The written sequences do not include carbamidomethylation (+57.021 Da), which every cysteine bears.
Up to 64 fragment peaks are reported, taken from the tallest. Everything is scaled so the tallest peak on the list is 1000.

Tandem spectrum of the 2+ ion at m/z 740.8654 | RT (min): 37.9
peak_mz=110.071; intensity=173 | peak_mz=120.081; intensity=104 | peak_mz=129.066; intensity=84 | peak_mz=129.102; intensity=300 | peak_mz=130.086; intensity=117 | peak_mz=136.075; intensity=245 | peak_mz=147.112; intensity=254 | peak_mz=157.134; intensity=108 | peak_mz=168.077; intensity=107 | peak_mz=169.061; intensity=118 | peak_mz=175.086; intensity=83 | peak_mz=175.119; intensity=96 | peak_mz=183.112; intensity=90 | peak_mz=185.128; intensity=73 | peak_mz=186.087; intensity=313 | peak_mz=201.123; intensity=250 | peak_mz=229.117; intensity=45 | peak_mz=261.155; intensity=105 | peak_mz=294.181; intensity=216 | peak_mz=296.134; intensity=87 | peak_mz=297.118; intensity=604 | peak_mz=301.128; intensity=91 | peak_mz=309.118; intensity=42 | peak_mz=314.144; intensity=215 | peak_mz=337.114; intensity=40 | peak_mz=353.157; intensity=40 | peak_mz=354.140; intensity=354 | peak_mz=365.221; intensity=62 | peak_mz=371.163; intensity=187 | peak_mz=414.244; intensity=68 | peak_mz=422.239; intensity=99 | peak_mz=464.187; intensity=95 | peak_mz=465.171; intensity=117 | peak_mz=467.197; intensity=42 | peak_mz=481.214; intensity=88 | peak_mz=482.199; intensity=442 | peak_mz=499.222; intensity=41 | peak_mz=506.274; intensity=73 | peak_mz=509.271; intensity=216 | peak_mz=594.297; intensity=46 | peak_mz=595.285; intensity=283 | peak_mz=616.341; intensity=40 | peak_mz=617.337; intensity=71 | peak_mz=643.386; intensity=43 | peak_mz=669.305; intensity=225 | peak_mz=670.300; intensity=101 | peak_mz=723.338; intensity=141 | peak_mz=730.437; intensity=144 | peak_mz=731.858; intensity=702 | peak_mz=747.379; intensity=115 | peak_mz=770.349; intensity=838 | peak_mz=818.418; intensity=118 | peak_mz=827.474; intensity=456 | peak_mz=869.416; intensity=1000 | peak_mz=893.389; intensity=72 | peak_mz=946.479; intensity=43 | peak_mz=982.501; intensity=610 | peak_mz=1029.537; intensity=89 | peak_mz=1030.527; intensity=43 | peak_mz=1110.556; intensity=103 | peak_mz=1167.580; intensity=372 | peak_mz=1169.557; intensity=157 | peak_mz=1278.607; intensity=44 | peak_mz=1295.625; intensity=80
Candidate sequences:
1) QGQGQIVTCSGAFK (confidence 99%)
PTMs: only the fixed ones
Monoisotopic mass: 1479.7140 Da
Mass error: +1.5 ppm
Explained intensity: 73%
Cleavages seen: 12 of 13
Organism: Nasonia vitripennis
Annotation:
imm F 120.08
int GA 129.07
y1-18 129.10
y1-17 130.09
y1 147.11
b2-18 168.08
b2-17 169.06
int VT-18 183.11
b2 186.09
int VT 201.12
y2 294.18
b3-18 296.13
b3-17 297.12
b3 314.14
b4-18 353.16
b4-17 354.14
y3 365.22
b4 371.16
y4 422.24
b5-18 481.21
b5-17 482.20
b5 499.22
y5 509.27
b6-18 594.30
b6-17 595.29
y6 669.31
parent-18^2 731.86
y7 770.35
y8 869.42
y9 982.50
y10 1110.56
y11 1167.58
y12-17 1278.61

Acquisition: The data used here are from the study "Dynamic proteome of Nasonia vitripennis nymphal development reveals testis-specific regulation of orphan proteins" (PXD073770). In terms of species, the sample is from Nasonia vitripennis. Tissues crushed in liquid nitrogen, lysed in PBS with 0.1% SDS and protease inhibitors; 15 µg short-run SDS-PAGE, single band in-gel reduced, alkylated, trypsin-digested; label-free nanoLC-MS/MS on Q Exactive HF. Proteins were cut into peptides with trypsin. Spectra from Q Exactive HF.